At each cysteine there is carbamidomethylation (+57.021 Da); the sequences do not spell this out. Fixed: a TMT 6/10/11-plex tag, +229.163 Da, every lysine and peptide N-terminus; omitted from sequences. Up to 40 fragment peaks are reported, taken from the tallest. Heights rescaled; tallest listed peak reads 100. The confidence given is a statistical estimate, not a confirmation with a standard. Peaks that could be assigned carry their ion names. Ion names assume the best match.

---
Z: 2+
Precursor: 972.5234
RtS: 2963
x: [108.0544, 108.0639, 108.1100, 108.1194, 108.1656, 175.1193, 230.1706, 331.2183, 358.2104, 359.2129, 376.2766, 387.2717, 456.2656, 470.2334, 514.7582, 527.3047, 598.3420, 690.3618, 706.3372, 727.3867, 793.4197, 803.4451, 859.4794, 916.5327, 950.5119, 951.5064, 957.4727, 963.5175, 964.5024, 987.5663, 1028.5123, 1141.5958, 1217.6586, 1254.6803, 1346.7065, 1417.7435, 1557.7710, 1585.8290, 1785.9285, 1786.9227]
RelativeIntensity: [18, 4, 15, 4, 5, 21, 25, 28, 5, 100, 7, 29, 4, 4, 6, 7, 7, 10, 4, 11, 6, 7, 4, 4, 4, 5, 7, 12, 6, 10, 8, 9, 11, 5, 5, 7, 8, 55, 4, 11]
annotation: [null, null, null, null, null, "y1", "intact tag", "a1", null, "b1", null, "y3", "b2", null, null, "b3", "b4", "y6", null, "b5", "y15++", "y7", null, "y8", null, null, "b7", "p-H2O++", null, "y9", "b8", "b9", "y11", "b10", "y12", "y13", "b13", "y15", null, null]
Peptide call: EPAAETEALLGMDLVR - 0.99
Precursor mass error: +4.4 ppm | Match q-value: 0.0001 | Source protein: Secernin-1 (Scrn1, Q6AY84) | Residues: 99-114 | Precursor neutral mass: 1943.032 Da

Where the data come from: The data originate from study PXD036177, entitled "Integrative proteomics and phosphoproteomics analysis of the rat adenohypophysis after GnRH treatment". Species of origin: Rattus norvegicus. Proteins were digested with trypsin. Precursors were fragmented using HCD; instrument: Q Exactive HF.